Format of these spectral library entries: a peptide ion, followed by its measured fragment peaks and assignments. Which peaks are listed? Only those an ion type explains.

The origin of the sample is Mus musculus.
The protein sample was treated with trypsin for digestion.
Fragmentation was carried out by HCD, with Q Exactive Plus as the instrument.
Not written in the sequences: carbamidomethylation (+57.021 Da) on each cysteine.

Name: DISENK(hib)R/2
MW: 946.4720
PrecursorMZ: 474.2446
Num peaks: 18
158.093 19 y(1)-NH3
175.120 87 y(1)
189.088 39 SE-CO internal
201.124 999 a(2)
217.083 29 SE internal
229.119 67 b(2)
329.183 22 NK(hib) internal
372.225 32 y(2)-NH3
389.252 47 y(2)
486.270 40 y(3)-NH3
503.296 162 y(3)
545.259 14 SENK(hib) internal
614.328 22 y(4)-H2O
615.318 14 y(4)-NH3
632.339 111 y(4)
701.361 42 y(5)-H2O
702.350 42 y(5)-NH3
719.371 874 y(5)
Est. probability: 90%

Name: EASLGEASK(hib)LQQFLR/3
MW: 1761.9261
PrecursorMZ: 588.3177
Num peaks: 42
102.055 41 a(1)
120.081 140 immonium F
141.066 50 AS-H2O internal
159.077 87 AS internal
173.093 252 a(2)
173.129 238 SL-CO internal
175.119 413 y(1)
183.077 147 b(2)-H2O
187.072 196 GE internal
201.087 184 b(2)
201.124 78 SL internal
240.098 55 GEA-H2O internal
242.151 70 LQ internal
258.110 110 GEA internal
258.145 43 SLG internal
270.109 203 b(3)-H2O
271.177 71 y(2)-NH3
284.160 87 SK(hib)-H2O internal
288.121 90 b(3)
288.203 166 y(2)
300.155 64 LGE internal
302.173 99 SK(hib) internal
355.199 200 ASK(hib)-H2O internal
373.212 80 ASK(hib) internal
383.192 121 b(4)-H2O
435.272 252 y(3)
440.214 94 b(5)-H2O
458.227 92 b(5)
545.320 58 y(4)-H2O
546.311 87 y(4)-NH3
563.332 499 y(4)
569.259 58 b(6)-H2O
640.295 57 b(7)-H2O
658.307 44 b(7)
674.365 261 y(5)-NH3
691.392 999 y(5)
787.448 98 y(6)-NH3
804.475 903 y(6)
1018.607 175 y(7)
1105.638 186 y(8)
1176.667 116 y(9)
1362.748 47 y(11)
Est. probability: 90%

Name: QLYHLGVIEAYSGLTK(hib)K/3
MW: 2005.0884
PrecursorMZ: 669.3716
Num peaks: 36
102.055 110 immonium E
110.071 189 immonium H
129.102 118 y(1)-H2O
130.086 90 y(1)-NH3
136.076 999 immonium Y
147.113 74 y(1)
187.144 198 LT-CO internal
197.129 90 LT-H2O internal
215.139 92 LT internal
242.151 84 b(2)
347.687 121 b(6)-H2O++
361.243 232 y(2)
397.220 79 b(7)-H2O++
462.290 259 y(3)
518.289 101 b(9)-H2O++
525.251 112 b(4)-NH3
575.381 77 y(4)
632.396 279 y(5)
638.332 68 b(5)-NH3
655.364 61 b(5)
694.365 76 b(6)-H2O
695.359 213 b(6)-NH3
701.415 62 y(6)-H2O
719.436 485 y(6)
793.437 89 b(7)-H2O
794.427 290 b(7)-NH3
811.446 375 b(7)
882.494 181 y(7)
907.506 107 b(8)-NH3
924.531 89 b(8)
953.526 167 y(8)
1036.542 91 b(9)-NH3
1053.592 127 b(9)
1082.565 96 y(9)
1107.594 63 b(10)-NH3
1124.602 76 b(10)
Est. probability: 90%

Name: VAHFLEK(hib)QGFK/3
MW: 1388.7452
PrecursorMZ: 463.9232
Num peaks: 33
110.072 803 immonium H
120.081 795 immonium F
129.103 594 y(1)-H2O
130.087 481 y(1)-NH3
147.113 665 y(1)
181.109 178 AH-CO internal
186.088 73 QG internal
209.104 747 AH internal
233.166 82 FL-CO internal
257.141 162 HF-CO internal
261.160 75 FL internal
285.134 270 HF internal
290.162 78 b(3)-H2O
294.182 227 y(2)
308.173 999 b(3)
333.155 118 QGF internal
351.204 561 y(3)
356.173 354 AHF internal
398.218 75 HFL internal
427.247 252 a(4)
455.242 410 b(4)
461.253 211 y(4)-H2O
462.236 623 y(4)-NH3
469.260 122 AHFL internal
479.263 219 y(4)
527.265 104 HFLE internal
568.327 311 b(5)
693.394 200 y(5)
804.427 121 y(6)-H2O
822.435 96 y(6)
935.517 86 y(7)
1065.573 85 y(8)-NH3
1082.583 118 y(8)
Est. probability: 90%

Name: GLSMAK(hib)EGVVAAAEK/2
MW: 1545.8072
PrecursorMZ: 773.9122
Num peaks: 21
104.053 142 immonium M
129.102 383 y(1)-H2O
130.086 240 y(1)-NH3
143.118 962 a(2)
147.113 346 y(1)
171.113 575 b(2)
240.134 521 b(3)-H2O
258.145 943 b(3)
276.157 291 y(2)
313.188 143 VAAA internal
329.183 141 y(3)-H2O
347.194 432 y(3)
401.205 180 y(4)-NH3
418.230 569 y(4)
489.271 639 y(5)
588.338 605 y(6)
744.426 999 y(8)
873.471 968 y(9)
1087.600 547 y(10)
1158.640 514 y(11)
1376.721 159 y(13)
Est. probability: 90%